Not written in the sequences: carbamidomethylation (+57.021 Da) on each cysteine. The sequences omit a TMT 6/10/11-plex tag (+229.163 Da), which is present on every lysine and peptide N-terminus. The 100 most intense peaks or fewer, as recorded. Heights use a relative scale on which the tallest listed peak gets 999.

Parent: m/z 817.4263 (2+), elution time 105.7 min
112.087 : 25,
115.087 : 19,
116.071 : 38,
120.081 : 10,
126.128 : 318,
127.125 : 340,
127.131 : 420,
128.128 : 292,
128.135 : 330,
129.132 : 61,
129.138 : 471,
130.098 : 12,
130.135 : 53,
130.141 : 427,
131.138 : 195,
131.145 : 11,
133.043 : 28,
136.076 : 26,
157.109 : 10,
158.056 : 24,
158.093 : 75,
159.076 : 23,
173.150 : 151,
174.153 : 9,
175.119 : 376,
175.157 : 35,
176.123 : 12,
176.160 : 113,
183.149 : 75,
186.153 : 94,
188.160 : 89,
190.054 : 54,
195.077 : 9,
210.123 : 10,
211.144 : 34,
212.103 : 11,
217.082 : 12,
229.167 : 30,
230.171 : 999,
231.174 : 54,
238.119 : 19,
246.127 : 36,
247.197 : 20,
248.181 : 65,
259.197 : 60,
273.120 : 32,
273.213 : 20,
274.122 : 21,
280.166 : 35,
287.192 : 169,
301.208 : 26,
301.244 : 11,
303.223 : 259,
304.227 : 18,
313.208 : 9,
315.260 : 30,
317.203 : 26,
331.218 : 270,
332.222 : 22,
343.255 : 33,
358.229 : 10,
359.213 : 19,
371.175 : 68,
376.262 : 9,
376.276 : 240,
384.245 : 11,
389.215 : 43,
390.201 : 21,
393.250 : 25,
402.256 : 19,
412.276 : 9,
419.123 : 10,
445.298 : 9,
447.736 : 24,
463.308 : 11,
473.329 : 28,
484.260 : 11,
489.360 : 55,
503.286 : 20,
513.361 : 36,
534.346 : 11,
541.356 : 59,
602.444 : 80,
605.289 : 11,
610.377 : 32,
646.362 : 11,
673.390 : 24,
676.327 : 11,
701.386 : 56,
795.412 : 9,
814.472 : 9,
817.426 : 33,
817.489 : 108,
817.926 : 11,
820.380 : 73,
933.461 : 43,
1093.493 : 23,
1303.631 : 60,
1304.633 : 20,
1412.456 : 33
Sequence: TPLCIGSASEVDR
Certainty: 99%
Elemental formula: C65[13C]4H117N18[15N]O24S
Monoisotopic mass: 1632.8344 Da
Cleavages seen: 8 of 12
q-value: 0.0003
Observed mass: 1632.838 Da
Fragment annotation:
* 230.171 = whole tag
* 129.138 = reporter
* 130.141 = reporter
* 127.131 = reporter
* 175.119 = y1
* 127.125 = reporter
* 128.135 = reporter
* 126.128 = reporter
* 128.128 = reporter
* 331.218 = b1
* 303.223 = a1
* 131.138 = reporter
* 158.093 = y1-NH3
* 820.380 = y8
* 371.175 = internal PLC
* 129.132 = reporter
* 1303.631 = y12
* 541.356 = b3
* 701.386 = b4
* 231.174 = whole tag iso1
* 130.135 = reporter
* 933.461 = y9
* 389.215 = y3
* 513.361 = a3
* 817.426 = precursor++
* 273.120 = y2-NH3
* 133.043 = immonium C(cam)
* 112.087 = immonium R-NH3
* 673.390 = a4
* 1093.493 = y10
* 332.222 = b1 iso1
* 1304.633 = y12 iso1
* 304.227 = a1 iso1
* 176.123 = y1 iso1
* 605.289 = y5
* 817.926 = precursor++ iso1
* 484.260 = internal PLCI
* 676.327 = y6
* 131.145 = reporter
* 157.109 = y1-H2O
* 814.472 = b5

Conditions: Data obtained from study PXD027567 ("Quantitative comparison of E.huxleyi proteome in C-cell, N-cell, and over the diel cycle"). The sample under study is from Emiliania huxleyi. The sample was digested using trypsin. Instrument and fragmentation method: Q Exactive HF, HCD.